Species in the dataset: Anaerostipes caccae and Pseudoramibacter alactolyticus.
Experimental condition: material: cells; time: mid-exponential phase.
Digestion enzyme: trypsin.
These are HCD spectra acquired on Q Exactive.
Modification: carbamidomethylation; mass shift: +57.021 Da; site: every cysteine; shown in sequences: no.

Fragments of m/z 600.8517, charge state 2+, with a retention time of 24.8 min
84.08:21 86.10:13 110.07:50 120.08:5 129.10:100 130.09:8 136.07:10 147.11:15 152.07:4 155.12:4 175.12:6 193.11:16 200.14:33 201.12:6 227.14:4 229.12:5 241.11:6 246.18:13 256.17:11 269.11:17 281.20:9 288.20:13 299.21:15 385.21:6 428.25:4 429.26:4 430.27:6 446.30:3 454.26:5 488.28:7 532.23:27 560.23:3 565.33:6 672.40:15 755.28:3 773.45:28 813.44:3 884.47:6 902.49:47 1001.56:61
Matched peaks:
- y1 +R, 175.12
- y2 +L, 288.20
- y4 +AE, 488.28
- y6 +AI, 672.40
- y7 +T, 773.45
- y8 +E, 902.49
- y9 +V, 1001.56
- y10(2+) +K, 565.33
- b2 +AK, 200.14
- b3 +V, 299.21
- b4 +E, 428.25
- b3-H2O, 281.20
- int VE-CO, 201.12
- int VE, 229.12
- int AIA, 256.17
- int AIAE, 385.21
- imm K-NH3, 84.08
- imm L/I, 86.10
Candidate peptides:
1. AKVETAIAELR (confidence 99%)
PTMs: none
Chemical formula: C52H93N15O17
Monoisotopic mass: 1199.6874 Da
Mass error: +1.2 ppm
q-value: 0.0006
Organism: Pseudoramibacter alactolyticus
Neutral mass: 1199.689 Da
Residues the ladder does not order: A6-I7, A8-E9